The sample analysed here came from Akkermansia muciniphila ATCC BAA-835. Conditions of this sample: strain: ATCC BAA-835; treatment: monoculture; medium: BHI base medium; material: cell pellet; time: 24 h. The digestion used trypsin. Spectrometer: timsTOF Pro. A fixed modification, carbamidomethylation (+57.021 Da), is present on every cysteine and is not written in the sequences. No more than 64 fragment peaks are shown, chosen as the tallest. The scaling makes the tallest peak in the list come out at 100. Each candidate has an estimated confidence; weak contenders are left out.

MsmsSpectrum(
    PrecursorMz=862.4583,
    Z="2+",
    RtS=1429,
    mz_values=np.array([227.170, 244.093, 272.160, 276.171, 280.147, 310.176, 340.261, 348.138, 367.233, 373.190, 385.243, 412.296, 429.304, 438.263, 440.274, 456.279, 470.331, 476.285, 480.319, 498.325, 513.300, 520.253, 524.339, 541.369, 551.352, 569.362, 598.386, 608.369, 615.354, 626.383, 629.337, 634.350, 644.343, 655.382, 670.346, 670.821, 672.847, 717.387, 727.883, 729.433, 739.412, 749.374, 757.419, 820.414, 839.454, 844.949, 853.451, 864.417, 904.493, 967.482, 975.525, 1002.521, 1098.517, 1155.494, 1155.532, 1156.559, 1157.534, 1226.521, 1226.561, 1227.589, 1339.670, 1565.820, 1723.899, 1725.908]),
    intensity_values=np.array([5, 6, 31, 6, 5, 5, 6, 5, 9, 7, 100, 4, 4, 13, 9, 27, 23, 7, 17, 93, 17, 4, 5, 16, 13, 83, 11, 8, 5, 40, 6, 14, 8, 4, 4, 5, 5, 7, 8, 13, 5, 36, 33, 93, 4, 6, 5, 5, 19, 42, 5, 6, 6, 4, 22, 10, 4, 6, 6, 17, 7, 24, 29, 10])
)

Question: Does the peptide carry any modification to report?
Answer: None.

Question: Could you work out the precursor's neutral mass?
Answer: Subtract 1.00728 from the m/z and multiply the result by 2: 1722.902 Da.

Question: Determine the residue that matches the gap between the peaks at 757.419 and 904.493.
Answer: Subtraction gives 147.074, which matches the residue mass of phenylalanine (F) (147.068).

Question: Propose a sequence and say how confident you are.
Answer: {"SAILLAGMFADGTTTVR": "99%"}

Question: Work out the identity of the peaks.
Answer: [(385.243, "b4"), (820.414, "y8"), (498.325, "b5"), (569.362, "b6"), (967.482, "y9"), (626.383, "b7"), (749.374, "y7"), (757.419, "b8"), (272.160, "b3"), (1723.899, "precursor"), (1565.820, "y15"), (470.331, "a5"), (1155.532, "y11"), (904.493, "b9"), (480.319, "b5-18"), (541.369, "a6"), (634.350, "y6"), (551.352, "b6-18"), (729.433, "a8"), (598.386, "a7"), (367.233, "b4-18"), (608.369, "b7-18"), (476.285, "y4"), (1339.670, "y13"), (373.190, "LAGM internal"), (244.093, "ADG internal"), (1098.517, "y10"), (1226.561, "y12"), (853.451, "precursor-18^2"), (739.412, "b8-18"), (975.525, "b10"), (670.346, "y13^2")]

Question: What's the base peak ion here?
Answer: The peak at m/z 385.243 is b4: the first 4 residues (SAIL), charge 1+.